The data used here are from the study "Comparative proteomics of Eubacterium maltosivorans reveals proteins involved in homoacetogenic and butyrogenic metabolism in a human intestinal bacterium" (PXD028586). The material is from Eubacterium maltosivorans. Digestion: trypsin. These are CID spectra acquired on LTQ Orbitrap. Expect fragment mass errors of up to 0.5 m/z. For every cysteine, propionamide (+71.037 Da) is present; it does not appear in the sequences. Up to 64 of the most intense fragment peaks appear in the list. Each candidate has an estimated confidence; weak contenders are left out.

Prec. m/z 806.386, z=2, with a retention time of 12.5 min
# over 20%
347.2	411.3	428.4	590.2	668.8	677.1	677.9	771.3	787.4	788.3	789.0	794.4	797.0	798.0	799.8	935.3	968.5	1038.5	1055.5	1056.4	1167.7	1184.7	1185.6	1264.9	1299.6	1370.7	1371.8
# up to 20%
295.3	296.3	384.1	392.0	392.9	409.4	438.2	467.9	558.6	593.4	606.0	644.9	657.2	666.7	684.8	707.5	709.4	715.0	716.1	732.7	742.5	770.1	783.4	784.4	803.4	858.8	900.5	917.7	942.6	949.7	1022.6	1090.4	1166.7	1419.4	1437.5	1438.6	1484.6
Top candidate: KLADESYQSNEATR [almost certain, 99%]
Mods: none
Elemental formula: C66H106N20O27
Calculated monoisotopic mass: 1610.7536 Da
Explained intensity: 36%
Backbone bonds with an ion: 9 of 13
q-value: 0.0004
Source protein: MurNAc-LAA domain-containing protein (CPZ25_009740, A0A4P9C869)
Protein positions: 232-245
Precursor neutral mass: 1610.757 Da
Identified fragments: 295.3 [b3-H2O+], 347.2 [y3+], 411.3 [b4-NH3+], 428.4 [b4+], 590.2 [y5+], 677.1 [y6+ or y12-H2O++], 742.5 [y13++], 797.0 [precursor-H2O++], 935.3 [b8+], 968.5 [y8+], 1022.6 [b9+], 1038.5 [y9-NH3+], 1055.5 [y9+], 1056.4 [y9+ 13C], 1184.7 [y10+], 1185.6 [y10+ 13C], 1299.6 [y11+], 1370.7 [y12+], 1371.8 [y12+ 13C]